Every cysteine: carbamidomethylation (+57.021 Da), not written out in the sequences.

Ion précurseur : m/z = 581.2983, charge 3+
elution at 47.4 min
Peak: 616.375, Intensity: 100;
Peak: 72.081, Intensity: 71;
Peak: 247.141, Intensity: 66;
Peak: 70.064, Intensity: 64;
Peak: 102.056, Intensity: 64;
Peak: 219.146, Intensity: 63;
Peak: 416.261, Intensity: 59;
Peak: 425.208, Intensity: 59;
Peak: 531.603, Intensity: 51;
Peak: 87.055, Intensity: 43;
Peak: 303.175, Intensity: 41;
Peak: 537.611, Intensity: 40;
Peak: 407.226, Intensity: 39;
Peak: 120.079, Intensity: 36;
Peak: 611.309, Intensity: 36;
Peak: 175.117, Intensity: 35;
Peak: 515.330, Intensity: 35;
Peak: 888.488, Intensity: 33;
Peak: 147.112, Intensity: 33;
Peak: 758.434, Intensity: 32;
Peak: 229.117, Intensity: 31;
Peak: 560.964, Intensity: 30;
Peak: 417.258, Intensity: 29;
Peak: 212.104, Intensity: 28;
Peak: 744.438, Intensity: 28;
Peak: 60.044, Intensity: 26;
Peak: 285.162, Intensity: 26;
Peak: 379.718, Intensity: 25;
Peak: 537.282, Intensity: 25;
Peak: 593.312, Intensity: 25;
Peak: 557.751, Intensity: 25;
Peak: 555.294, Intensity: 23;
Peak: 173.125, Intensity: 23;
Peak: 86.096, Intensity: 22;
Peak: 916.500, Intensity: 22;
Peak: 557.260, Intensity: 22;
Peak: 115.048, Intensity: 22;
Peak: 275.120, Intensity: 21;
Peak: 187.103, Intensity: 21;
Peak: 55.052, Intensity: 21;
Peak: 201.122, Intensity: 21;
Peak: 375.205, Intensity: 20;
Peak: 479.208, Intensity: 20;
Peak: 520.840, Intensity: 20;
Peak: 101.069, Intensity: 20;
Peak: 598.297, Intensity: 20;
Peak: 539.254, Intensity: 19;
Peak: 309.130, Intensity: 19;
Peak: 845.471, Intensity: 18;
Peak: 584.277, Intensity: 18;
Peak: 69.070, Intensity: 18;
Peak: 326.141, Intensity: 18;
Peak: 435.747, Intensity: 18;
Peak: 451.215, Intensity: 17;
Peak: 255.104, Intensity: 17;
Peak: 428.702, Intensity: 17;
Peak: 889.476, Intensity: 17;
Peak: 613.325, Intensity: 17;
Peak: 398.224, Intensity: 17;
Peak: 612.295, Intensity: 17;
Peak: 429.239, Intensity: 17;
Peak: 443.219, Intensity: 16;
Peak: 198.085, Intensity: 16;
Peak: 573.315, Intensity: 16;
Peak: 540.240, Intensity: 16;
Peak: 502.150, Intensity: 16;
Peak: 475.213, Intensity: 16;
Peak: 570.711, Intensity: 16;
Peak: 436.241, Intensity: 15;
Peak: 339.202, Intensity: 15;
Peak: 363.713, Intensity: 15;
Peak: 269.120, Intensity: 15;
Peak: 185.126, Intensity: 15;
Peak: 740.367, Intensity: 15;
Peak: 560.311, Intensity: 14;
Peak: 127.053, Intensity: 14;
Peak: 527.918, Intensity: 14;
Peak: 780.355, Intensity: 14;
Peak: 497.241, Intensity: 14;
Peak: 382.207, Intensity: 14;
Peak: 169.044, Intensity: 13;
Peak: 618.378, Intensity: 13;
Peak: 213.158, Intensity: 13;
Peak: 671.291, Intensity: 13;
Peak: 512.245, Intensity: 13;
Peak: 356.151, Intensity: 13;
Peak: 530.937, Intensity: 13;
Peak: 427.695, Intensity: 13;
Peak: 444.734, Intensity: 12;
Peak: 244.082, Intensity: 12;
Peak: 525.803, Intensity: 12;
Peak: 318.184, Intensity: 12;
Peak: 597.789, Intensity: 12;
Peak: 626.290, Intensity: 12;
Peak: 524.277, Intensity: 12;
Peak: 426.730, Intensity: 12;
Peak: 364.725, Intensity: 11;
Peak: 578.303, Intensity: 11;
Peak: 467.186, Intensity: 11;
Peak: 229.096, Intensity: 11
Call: (carb)-APNNVSVEGSQTVIQR
Estimated probability: 85%
Mods: carbamylation on the N-terminus
Calculated mass: 1740.8755 Da
Bonds covered: 12 of 15
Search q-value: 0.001
Source protein: Stilbene synthase 4 (STS4, A0A1B2LQU7)
Neutral mass: 1740.873 Da
Fragment assignments: 175.12 -> y1, 303.18 -> y2, 416.26 -> y3, 515.33 -> y4, 616.38 -> y5, 744.44 -> y6, 888.49 -> y8, 115.05 -> b1, 212.10 -> b2, 326.14 -> b3, 539.25 -> b5, 626.29 -> b6, 363.71 -> y6-H2O^2, 407.23 -> y7-H2O^2, 435.75 -> y8-H2O^2, 436.24 -> y8-NH3^2, 593.31 -> y11-H2O^2, 87.06 -> a1, 598.30 -> a6, 512.25 -> internal PNNVS, 611.31 -> internal PNNVSV, 60.04 -> imm S, 70.06 -> imm P, 72.08 -> imm V, 86.10 -> imm L/I, 101.07 -> imm Q, 102.06 -> imm E

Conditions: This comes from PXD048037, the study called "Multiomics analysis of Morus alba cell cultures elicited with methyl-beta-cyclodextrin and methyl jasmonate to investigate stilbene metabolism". The sample was taken from Morus alba. Sample details: material: suspension culture cells; extract: total protein, phenol extraction, tryptic digest. Proteins were digested with trypsin. Spectra were recorded on 6550 iFunnel Q-TOF LC/MS using CID fragmentation.